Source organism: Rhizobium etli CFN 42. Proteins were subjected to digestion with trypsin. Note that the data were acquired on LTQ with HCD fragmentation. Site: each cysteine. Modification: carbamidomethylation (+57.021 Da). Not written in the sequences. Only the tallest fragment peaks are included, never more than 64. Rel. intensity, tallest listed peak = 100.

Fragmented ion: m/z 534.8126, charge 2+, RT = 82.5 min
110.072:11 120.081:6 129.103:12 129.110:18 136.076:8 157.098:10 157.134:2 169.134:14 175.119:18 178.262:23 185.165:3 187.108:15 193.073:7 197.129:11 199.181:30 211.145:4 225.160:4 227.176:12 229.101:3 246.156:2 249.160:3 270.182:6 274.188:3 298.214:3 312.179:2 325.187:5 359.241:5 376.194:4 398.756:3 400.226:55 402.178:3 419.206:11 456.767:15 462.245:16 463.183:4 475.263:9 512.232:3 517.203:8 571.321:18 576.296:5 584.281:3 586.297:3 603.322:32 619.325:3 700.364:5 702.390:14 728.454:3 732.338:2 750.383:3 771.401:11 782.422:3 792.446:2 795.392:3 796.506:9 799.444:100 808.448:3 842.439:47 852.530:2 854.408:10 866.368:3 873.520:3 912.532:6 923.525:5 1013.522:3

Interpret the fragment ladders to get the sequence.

Neutral mass 1067.611 Da (precursor m/z 534.8126, 2+).

y ladder from the C-terminus, baseline water + proton = 19.018:
y1 175.119: +156.101 = R
y3 376.194: +201.075 = a gap, perhaps N + S
y4 475.263: +99.069 = V
y5 603.322: +128.059 = Q
y6 702.390: +99.068 = V
y7 799.444: +97.054 = P
y8 912.532: +113.088 = L/I
Delta mass, final y ion to intact peptide (MH+): 156.09 = a gap, perhaps R, or G + V

Starting from a proton (1.007), the b series reads from the N-terminus:
b(n) 157.098: +156.091 = a gap, perhaps R, or G + V
b(n) 270.182: +113.084 = L/I

So far the sequence reads <156.091>LPVQV<201.075>R, with masses in place of the unread parts. L is written for L/I.

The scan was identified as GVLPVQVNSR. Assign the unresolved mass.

The gap of 156.091 is GV, calculated 156.090.
The gap of 201.075 is NS, calculated 201.075.
The whole peptide comes to 1067.609 Da, against 1067.611 measured.

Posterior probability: 99%
Annotation: y1 at 175.12, y3 at 376.19, y4 at 475.26, y5 at 603.32, y6 at 702.39, y7 at 799.44, y7++ at 400.23, y8 at 912.53, y8++ at 456.77, b2 at 157.10, b3 at 270.18, y5-NH3 at 586.30, y7-NH3 at 782.42, a2 at 129.10, int. PV-CO at 169.13, int. PV at 197.13, int. LP at 211.15, int. PVQ at 325.19